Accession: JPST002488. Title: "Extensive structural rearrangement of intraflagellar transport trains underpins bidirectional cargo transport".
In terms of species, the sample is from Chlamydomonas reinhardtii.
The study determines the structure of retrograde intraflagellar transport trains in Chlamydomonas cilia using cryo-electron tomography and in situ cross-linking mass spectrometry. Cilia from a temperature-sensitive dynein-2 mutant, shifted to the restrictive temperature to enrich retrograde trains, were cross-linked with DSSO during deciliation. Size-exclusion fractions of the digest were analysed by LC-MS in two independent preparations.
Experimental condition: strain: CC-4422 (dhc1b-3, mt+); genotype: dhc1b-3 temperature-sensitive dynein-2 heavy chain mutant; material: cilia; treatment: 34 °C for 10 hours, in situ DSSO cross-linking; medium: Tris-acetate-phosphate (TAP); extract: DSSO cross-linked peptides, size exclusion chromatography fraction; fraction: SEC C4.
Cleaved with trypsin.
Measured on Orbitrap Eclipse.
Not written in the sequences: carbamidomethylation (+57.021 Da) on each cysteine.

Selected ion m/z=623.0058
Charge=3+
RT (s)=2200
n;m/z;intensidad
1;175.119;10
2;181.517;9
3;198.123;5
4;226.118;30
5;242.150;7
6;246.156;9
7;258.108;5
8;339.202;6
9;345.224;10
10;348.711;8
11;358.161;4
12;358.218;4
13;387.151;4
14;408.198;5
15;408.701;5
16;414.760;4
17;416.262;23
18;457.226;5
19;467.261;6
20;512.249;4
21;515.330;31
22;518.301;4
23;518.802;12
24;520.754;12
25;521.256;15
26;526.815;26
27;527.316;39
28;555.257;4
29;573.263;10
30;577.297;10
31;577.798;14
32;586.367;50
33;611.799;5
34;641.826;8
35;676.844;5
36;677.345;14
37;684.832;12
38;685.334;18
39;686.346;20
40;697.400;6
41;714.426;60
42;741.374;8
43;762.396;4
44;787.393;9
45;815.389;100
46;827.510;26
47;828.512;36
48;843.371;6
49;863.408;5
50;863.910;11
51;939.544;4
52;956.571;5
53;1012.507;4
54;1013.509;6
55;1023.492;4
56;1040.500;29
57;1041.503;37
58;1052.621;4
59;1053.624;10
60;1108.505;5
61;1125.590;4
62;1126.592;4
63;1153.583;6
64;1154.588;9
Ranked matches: {"SAREELEPQIQAVAVAR": 0.99}
Intensity explained: 66%
Cleavages seen: 11 of 16
Observed mass: 1865.996 Da
Residues the ladder does not order: S1-E5, P8-Q9
Fragment annotation: 175.119 is y1; 198.123 is int. PQ-CO; 226.118 is int. PQ; 242.150 is int. QI; 246.156 is y2; 339.202 is int. PQI; 345.224 is y3; 408.198 is b7++; 416.262 is y4; 467.261 is int. PQIQ; 515.330 is y5; 518.301 is y10-NH3++; 520.754 is b9++; 526.815 is y10++; 555.257 is b5-H2O; 573.263 is b5; 577.297 is b10++; 586.367 is y6; 676.844 is b12++; 686.346 is b6; 697.400 is y7-NH3; 714.426 is y7; 787.393 is a7; 815.389 is b7; 827.510 is y8; 1012.507 is a9; 1040.500 is b9; 1041.503 is b9 M+1; 1052.621 is y10; 1125.590 is a10; 1126.592 is a10 M+1; 1153.583 is b10
Probably mixed in: AADEIFISDGSKCDIAR, 3+, precursor 623.30. Ions: 258.108 is b3; 387.151 is b4; 762.396 is y6; 1108.505 is y10